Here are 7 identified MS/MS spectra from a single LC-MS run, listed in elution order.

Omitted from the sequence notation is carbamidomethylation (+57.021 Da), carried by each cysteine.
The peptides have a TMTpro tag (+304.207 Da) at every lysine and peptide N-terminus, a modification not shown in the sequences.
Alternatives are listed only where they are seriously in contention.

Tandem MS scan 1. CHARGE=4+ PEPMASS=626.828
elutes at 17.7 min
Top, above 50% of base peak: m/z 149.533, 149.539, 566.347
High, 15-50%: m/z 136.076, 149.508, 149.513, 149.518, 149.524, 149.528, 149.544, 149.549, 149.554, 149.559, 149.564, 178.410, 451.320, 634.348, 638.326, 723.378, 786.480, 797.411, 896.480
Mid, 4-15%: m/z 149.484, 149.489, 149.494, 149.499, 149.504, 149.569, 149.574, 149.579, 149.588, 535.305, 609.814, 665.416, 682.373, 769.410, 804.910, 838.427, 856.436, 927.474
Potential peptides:
1. SNQYVYGIGGGTGCPTHK, probability 0.90
Precursor neutral mass: 2503.283 Da
Order not shown by the fragments: S1-Q3, G7-I8, G10-C14, P15-H17
Peak identities: 451.32 (y1); 786.48 (y4); 609.81 (y9^2); 638.33 (y10^2); 723.38 (y12^2); 804.91 (y13^2); 634.35 (b3); 797.41 (b4); 896.48 (b5); 136.08 (Y immonium)

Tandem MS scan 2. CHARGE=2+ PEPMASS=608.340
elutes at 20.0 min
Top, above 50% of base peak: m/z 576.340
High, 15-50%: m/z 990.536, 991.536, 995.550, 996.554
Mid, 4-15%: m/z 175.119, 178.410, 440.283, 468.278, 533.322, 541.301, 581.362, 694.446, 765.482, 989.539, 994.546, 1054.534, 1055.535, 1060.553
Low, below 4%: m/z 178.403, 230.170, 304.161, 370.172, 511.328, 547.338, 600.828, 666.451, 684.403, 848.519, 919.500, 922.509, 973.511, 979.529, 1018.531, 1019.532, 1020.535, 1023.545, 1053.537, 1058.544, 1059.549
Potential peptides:
1. YLLAM(ox)ER, probability 0.90
Precursor neutral mass: 1214.665 Da
Order not shown by the fragments: none
Peak identities: 175.12 (y1); 304.16 (y2); 468.28 (b1); 581.36 (b2); 694.45 (b3); 765.48 (b4); 684.40 (y6-64); 848.52 (b5-64); 1023.55 (b6-18); 440.28 (a1); 666.45 (a3); 576.34 (parent-64^2)

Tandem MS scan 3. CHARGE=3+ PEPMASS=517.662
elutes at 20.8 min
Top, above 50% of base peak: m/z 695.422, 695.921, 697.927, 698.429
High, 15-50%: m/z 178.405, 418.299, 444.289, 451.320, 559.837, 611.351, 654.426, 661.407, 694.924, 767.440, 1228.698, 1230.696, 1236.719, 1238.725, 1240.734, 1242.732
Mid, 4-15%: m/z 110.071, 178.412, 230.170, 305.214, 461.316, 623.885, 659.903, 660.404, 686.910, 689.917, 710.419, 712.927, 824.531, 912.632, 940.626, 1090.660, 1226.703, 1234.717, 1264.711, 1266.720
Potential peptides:
1. RPLLGVCK, probability 0.90
Precursor neutral mass: 1549.964 Da
Order not shown by the fragments: P2-L4
Peak identities: 451.32 (y1); 611.35 (y2); 710.42 (y3); 767.44 (y4); 1090.66 (y7); 461.32 (b1); 940.63 (b6); 654.43 (b3-17); 824.53 (b5-17); 912.63 (a6); 305.21 (cleaved tag)

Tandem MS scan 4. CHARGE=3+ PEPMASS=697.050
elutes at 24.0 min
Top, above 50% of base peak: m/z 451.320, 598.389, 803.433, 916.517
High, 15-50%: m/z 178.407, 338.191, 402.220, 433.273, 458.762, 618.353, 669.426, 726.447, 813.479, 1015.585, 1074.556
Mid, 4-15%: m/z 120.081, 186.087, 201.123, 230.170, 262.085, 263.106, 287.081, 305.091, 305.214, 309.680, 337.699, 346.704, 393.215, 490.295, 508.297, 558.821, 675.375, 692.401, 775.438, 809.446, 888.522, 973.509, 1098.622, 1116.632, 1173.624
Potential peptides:
1. QGQGQLVTCSGAFK, probability 0.99
Precursor neutral mass: 2088.128 Da
Order not shown by the fragments: none
Peak identities: 451.32 (y1); 598.39 (y2); 669.43 (y3); 726.45 (y4); 813.48 (y5); 973.51 (y6); 1074.56 (y7); 1173.62 (y8); 433.27 (b1); 490.30 (b2); 618.35 (b3); 675.38 (b4); 803.43 (b5); 916.52 (b6); 1015.59 (b7); 1116.63 (b8); 1098.62 (b8-18); 775.44 (a5); 888.52 (a6); 186.09 (internal-GQ); 201.12 (internal-VT); 262.09 (internal-TC); 287.08 (internal-CSG-18); 305.09 (internal-CSG); 120.08 (F immonium); 305.21 (cleaved tag)

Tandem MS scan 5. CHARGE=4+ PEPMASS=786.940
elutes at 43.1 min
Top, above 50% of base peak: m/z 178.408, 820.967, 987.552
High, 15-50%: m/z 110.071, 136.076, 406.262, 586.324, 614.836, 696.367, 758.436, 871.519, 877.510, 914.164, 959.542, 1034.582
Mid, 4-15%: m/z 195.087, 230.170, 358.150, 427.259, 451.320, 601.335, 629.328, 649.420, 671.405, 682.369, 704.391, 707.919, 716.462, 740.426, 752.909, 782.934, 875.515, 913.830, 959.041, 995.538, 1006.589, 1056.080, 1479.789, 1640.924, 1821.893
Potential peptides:
1. TPPASLYHGYLPENGVLRPEPTK, probability 0.99
Precursor neutral mass: 3143.731 Da
Order not shown by the fragments: P2-A4, P12-E13, N14-R18, P19-E20, P21-T22
Peak identities: 451.32 (y1); 649.42 (y3); 875.52 (y5); 707.92 (y10^2); 1640.92 (y12); 820.97 (y12^2); 877.51 (y13^2); 959.04 (y14^2); 987.55 (y15^2); 1056.08 (y16^2); 704.39 (y16^3); 913.83 (y22^3); 406.26 (b1); 671.41 (b4); 758.44 (b5); 871.52 (b6); 1034.58 (b7); 586.32 (b8^2); 614.84 (b9^2); 696.37 (b10^2); 752.91 (b11^2); 740.43 (b5-18); 1006.59 (a7); 195.09 (internal-HG); 358.15 (internal-YHG); 629.33 (internal-PPASLY); 110.07 (H immonium); 136.08 (Y immonium); 914.16 (y22^3 M+1); 959.54 (y14^2 M+1)

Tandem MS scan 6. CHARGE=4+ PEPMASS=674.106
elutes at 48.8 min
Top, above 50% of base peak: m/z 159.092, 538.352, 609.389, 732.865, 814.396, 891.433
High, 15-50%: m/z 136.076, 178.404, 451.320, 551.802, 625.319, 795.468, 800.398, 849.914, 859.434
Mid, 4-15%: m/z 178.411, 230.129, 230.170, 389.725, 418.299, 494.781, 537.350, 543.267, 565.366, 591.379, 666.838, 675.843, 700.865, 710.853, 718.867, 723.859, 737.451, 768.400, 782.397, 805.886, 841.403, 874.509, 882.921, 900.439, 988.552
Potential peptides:
1. LFTAHNNM(ox)TNYATVWASK, probability 0.99
Precursor neutral mass: 2692.395 Da
Order not shown by the fragments: T3-A4
Peak identities: 451.32 (y1); 538.35 (y2); 609.39 (y3); 795.47 (y4); 418.30 (b1); 565.37 (b2); 737.45 (b4); 874.51 (b5); 988.55 (b6); 494.78 (b6^2); 551.80 (b7^2); 625.32 (b8^2); 675.84 (b9^2); 732.87 (b10^2); 814.40 (b11^2); 849.91 (b12^2); 900.44 (b13^2); 591.38 (y3-18); 389.73 (y4-17^2); 666.84 (b9-18^2); 723.86 (b10-18^2); 805.89 (b11-17^2); 841.40 (b12-17^2); 891.43 (b13-18^2); 136.08 (Y immonium); 159.09 (W immonium)

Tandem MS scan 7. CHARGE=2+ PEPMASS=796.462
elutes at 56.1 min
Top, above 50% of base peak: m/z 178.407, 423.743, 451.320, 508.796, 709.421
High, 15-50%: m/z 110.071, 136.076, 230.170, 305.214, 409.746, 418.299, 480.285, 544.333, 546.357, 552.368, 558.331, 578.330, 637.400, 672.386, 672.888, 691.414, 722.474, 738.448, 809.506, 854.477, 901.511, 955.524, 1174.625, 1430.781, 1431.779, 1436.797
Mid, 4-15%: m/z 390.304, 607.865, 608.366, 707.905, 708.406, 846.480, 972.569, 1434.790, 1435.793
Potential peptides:
1. ICLYTWK, probability 0.99
Precursor neutral mass: 1590.909 Da
Order not shown by the fragments: none
Peak identities: 451.32 (y1); 637.40 (y2); 738.45 (y3); 901.51 (y4); 1174.63 (y6); 418.30 (b1); 578.33 (b2); 691.41 (b3); 854.48 (b4); 955.52 (b5); 390.30 (a1); 136.08 (Y immonium); 305.21 (cleaved tag)
Looks chimeric with: QLYHLGVVEAYSGLTK, 3+, precursor 796.12. Ions: 546.36 (b2); 552.37 (y2); 709.42 (b3); 722.47 (y4); 809.51 (y5); 846.48 (b4); 972.57 (y6)

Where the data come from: The biological source of the sample is Homo sapiens. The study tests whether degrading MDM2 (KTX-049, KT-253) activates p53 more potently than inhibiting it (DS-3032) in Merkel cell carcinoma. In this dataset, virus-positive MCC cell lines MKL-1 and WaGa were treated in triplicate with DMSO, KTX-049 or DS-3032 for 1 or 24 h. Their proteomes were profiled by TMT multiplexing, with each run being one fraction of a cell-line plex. The proteins were cleaved with trypsin. Instrument: Orbitrap Fusion Lumos; fragmentation: HCD.